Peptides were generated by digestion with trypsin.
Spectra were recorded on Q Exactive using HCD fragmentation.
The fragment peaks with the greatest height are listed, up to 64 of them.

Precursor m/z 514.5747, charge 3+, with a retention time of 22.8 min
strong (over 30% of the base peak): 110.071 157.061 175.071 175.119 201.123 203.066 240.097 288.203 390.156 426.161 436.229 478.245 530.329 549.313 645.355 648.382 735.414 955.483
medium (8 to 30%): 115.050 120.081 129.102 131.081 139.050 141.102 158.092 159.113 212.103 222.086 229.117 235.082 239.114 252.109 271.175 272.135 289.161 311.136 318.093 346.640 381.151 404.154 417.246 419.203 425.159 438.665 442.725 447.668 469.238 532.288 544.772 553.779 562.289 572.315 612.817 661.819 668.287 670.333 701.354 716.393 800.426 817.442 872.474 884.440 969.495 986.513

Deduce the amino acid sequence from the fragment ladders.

Charge 3+ and m/z 514.5747 put the neutral mass of the precursor at 1540.702 Da.

y-ion ladder, read starting at the C-terminus, from H2O plus a proton (19.018):
y1 175.119: +156.101 = R
y2 289.161: +114.042 = N
y3 436.229: +147.068 = F
y4 549.313: +113.084 = L/I
y5 648.382: +99.069 = V
y6 735.414: +87.032 = S
y7 872.474: +137.060 = H
y8 986.513: +114.039 = N
Final y -> MH+: 555.20 = an unresolved gap

Here is the b series, read from the N-terminus and starting from a proton (1.007):
b2 203.066: +202.059 = maybe A + M, or D + S; order not shown
b3 318.093: +115.027 = D

Given the precursor mass, the b ion at 318.093 and the y ion at 986.513 break bonds that are 238.11 apart: maybe H + T; order not shown

So far the sequence reads [202.059]D[238.11]NHSVLFNR, with masses in place of the unread parts. Any L could be I.

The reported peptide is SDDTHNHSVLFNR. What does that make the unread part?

- SD: calculated 202.059, observed 202.059
- TH: calculated 238.107, observed 238.11
Its calculated mass is 1540.702 Da, and the precursor gives 1540.702.

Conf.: 99%
Marked peaks:
110.071	imm(H)
120.081	imm(F)
158.092	y1-NH3
175.071	a2
175.119	y1
203.066	b2
239.114	int(TH)
252.109	int(HN)
272.135	y2-NH3
289.161	y2
318.093	b3
404.154	b7^2
419.203	y3-NH3
436.229	y3
438.665	b8-H2O^2
447.668	b8^2
532.288	y4-NH3
549.313	y4
553.779	y9-NH3^2
562.289	y9^2
612.817	y10^2
648.382	y5
661.819	y11-NH3^2
670.333	y11^2
735.414	y6
872.474	y7
969.495	y8-NH3
986.513	y8